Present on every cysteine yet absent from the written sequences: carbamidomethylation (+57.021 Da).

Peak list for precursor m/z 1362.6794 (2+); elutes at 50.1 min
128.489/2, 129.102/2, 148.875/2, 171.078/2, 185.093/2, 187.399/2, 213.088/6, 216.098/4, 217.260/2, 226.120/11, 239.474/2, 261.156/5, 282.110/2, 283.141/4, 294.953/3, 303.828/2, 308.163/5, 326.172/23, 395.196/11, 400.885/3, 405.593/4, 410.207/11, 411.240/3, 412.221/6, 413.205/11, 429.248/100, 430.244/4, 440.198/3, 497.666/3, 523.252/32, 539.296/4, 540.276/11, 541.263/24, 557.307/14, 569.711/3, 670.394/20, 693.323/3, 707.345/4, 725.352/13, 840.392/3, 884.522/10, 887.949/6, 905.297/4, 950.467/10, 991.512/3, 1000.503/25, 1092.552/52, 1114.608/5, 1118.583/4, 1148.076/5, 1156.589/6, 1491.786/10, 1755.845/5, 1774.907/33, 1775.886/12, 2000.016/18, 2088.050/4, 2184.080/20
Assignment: DPLSQPSPQPADFTETETILQPANK (99%)
Modified residues: none; Calculated monoisotopic mass: 2723.3290 Da; Explained intensity: 87%; Bond coverage: 13 of 24; Protein match: Glycogenin-2 (GYG2, O15488); Organism: Homo sapiens
Labelled peaks: 129.10 is y1-H2O, 185.09 is a2, 213.09 is b2, 216.10 is internal SQ, 226.12 is internal QP, 261.16 is y2, 283.14 is internal PAN, 308.16 is b3-H2O, 326.17 is b3, 395.20 is b4-H2O, 410.21 is internal QPSP, 411.24 is y4-H2O, 412.22 is y4-NH3, 413.21 is b4, 429.25 is y4, 523.25 is b5-H2O, 540.28 is y5-NH3, 541.26 is b5, 557.31 is y5, 670.39 is y6, 707.35 is b7-H2O, 725.35 is b7, 884.52 is y8, 887.95 is y16++, 950.47 is b9, 991.51 is y18-H2O++, 1000.50 is y18++, 1092.55 is y20++, 1114.61 is y10, 1148.08 is y21-NH3++, 1156.59 is y21++, 1491.79 is y13, 1774.91 is y16, 2000.02 is y18, 2184.08 is y20

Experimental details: The sample was prepared from Homo sapiens. Fragmentation was carried out by HCD.